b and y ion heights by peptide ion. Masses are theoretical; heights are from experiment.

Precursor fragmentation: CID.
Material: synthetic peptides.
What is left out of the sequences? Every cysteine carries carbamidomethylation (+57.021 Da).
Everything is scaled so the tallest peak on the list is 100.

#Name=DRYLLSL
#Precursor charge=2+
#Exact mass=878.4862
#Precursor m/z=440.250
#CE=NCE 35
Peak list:
132.102 10 y1, 219.134 60 y2, 272.135 5 b2, 331.187 7 b5 2+, 332.218 18 y3,
374.703 11 b6 2+, 435.199 1 b3, 548.283 24 b4, 608.365 5 y5, 661.367 100 b5,
748.399 54 b6

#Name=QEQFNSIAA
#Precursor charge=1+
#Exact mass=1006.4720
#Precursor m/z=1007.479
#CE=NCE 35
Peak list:
386.167 6 b3, 533.235 7 b4, 622.320 7 y6, 647.278 11 b5, 734.310 10 b6,
750.378 11 y7, 847.394 100 b7, 918.432 56 b8

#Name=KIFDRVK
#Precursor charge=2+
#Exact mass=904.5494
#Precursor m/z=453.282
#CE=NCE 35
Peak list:
147.113 4 y1, 242.186 9 b2, 332.692 2 y5 2+, 380.229 16 b6 2+, 389.255 75 b3,
402.282 30 y3, 504.282 19 b4, 517.309 14 y4, 660.383 5 b5, 664.378 100 y5,
759.451 21 b6, 777.462 79 y6

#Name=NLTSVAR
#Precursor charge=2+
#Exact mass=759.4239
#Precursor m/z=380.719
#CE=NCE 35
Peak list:
175.119 2 y1, 216.632 2 y4 2+, 228.134 42 b2, 246.156 5 y2, 323.698 12 y6 2+,
329.182 8 b3, 345.224 4 y3, 416.214 1 b4, 432.257 15 y4, 515.282 6 b5,
533.304 100 y5, 646.388 5 y6

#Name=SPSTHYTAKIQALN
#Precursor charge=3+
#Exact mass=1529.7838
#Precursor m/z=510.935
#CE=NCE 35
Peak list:
185.092 2 b2, 387.674 2 b7 2+, 423.193 2 b8 2+, 429.756 2 y8 2+, 445.241 2 y4,
487.241 2 b9 2+, 543.783 2 b10 2+, 607.812 7 b11 2+, 630.341 1 y11 2+, 643.330 15 b12 2+,
673.294 23 b6, 673.857 13 y12 2+, 686.420 4 y6, 699.872 100 b13 2+, 757.457 1 y7,
774.342 1 b7, 845.379 2 b8

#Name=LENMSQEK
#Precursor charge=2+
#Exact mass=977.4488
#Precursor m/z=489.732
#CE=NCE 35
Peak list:
243.134 27 b2, 276.155 3 y2, 357.177 9 b3, 368.668 2 y6 2+, 404.214 3 y3,
433.190 2 y7 2+, 575.249 2 b5, 622.286 13 y5, 703.308 2 b6, 736.329 100 y6,
832.351 2 b7, 865.372 8 y7

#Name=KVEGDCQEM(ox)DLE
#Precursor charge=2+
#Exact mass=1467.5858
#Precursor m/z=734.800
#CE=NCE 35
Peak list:
261.145 3 y2, 357.213 6 b3, 376.171 5 y3, 523.207 5 y4, 529.262 9 b5,
547.218 3 b9 2+, 604.732 33 b10 2+, 652.249 31 y5, 661.274 100 b11 2+, 689.292 7 b6,
780.308 3 y6, 817.351 11 b7, 940.339 6 y7, 946.393 14 b8, 1093.429 13 b9,
1112.387 8 y9, 1208.456 15 b10, 1241.430 6 y10, 1321.540 5 b11

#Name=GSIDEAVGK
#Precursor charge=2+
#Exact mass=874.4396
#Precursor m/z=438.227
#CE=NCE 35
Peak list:
145.061 7 b2, 147.113 2 y1, 204.134 33 y2, 258.145 6 b3, 303.203 11 y3,
366.200 93 y7 2+, 373.172 10 b4, 374.240 12 y4, 409.716 7 y8 2+, 502.214 4 b5,
503.282 20 y5, 573.251 5 b6, 618.309 100 y6, 672.320 26 b7, 729.341 3 b8,
731.393 41 y7